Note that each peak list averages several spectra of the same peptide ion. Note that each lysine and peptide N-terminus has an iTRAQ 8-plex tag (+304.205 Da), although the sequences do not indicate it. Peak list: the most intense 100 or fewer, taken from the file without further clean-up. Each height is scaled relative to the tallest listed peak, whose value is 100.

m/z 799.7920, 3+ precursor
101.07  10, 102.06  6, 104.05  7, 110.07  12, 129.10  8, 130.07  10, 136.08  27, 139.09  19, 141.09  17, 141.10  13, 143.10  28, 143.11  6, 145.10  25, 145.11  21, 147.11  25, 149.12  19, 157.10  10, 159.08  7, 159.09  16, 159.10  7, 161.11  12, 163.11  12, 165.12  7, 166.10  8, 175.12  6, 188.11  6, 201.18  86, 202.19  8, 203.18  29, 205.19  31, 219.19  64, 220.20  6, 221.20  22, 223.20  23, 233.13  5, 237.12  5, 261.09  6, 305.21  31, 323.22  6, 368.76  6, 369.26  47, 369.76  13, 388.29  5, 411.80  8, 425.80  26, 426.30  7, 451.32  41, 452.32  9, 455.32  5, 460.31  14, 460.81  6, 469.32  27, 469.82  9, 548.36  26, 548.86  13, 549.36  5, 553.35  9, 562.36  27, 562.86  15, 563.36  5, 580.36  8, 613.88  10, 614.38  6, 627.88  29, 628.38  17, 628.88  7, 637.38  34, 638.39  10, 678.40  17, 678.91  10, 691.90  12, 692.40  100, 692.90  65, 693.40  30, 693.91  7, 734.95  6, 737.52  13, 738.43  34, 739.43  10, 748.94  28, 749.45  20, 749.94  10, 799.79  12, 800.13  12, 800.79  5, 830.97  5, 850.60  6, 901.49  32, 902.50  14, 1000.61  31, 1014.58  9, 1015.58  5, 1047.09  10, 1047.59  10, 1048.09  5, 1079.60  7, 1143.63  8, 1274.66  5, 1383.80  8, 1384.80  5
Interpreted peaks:
mz,ion
102.06,E immonium
104.05,M immonium
136.08,Y immonium
159.08,int TG
159.09,W immonium
261.09,int ME
305.21,cleaved tag
369.26,b1^2
369.76,b1^2+i
425.80,b2^2
426.30,b2^2+i
451.32,y1
452.32,y1+i
460.31,b3-H2O^2
460.81,b3-H2O^2+i
469.32,b3^2
469.82,b3^2+i
553.35,b4-H2O^2
562.36,b4^2
562.86,b4^2+i
563.36,b4^2+2i
580.36,y2
627.88,b5^2
628.38,b5^2+i
628.88,b5^2+2i
637.38,y3
638.39,y3+i
692.40,b6^2
692.90,b6^2+i
693.40,b6^2+2i
693.91,b6^2+3i
737.52,b1
738.43,y4
739.43,y4+i
748.94,b7^2
749.45,b7^2+i
749.94,b7^2+2i
799.79,p^3
800.13,p^3+i
850.60,b2
901.49,y5
902.50,y5+i
1014.58,y6
1015.58,y6+i
1143.63,y7
1274.66,y8
1383.80,b6
1384.80,b6+i
Candidates, best first:
* KISWMEIYTGEK	firm
Mods: only the fixed ones
Elemental formula: C89[13C]21H177N24[15N]3O29S
Backbone bonds with an ion: 11 of 11
Organism: Escherichia coli
Residues whose order the peaks leave open: none

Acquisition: Species of origin: Escherichia coli. Which fragmentation method? HCD.